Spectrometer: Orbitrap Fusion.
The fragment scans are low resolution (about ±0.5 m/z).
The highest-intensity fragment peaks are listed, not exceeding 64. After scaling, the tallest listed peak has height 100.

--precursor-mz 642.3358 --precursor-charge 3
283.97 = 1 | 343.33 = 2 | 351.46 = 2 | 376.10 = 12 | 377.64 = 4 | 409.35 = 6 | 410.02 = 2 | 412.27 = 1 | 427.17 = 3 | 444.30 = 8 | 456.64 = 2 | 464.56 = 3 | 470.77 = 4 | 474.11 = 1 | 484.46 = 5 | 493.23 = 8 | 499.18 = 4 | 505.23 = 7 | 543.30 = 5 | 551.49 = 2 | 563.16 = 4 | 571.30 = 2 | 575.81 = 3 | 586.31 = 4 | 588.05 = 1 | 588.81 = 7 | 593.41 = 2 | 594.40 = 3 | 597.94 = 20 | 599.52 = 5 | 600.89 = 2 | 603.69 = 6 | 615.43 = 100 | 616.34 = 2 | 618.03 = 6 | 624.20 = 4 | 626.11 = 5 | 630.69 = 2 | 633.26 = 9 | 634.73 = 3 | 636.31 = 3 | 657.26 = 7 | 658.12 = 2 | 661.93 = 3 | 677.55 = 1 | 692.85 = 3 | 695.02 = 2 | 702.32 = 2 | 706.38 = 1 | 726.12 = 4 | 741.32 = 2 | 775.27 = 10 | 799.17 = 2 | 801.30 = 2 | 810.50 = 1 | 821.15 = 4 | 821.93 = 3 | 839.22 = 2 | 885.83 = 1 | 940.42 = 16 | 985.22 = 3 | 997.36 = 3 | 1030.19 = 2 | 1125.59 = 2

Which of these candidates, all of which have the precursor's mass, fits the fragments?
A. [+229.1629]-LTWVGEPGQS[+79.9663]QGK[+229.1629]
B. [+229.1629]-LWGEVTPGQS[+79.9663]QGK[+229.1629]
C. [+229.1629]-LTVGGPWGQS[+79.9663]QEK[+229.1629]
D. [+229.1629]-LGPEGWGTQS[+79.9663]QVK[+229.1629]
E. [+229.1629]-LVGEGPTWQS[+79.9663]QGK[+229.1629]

Choice C ([+229.1629]-LTVGGPWGQS[+79.9663]QEK[+229.1629]). Looking at matched b and y ions, we get 5 for A, 3 for B, 17 for C, 4 for D and 3 for E.

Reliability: almost certain, 99%
Peak assignments:
ion	m/z
y1	376.10
b6++	377.64
y6-H3PO4++ or b2	444.30
b7++	470.77
y6++	493.23
b8++	499.18
y2	505.23
b3	543.30
b9++	563.16
b10-H3PO4++	597.94
y3	633.26
y8++	634.73
b5	657.26
b5 M+1	658.12
b11-H3PO4++	661.93
y4-H3PO4	702.32
b12++	775.27
b7	940.42
b9	1125.59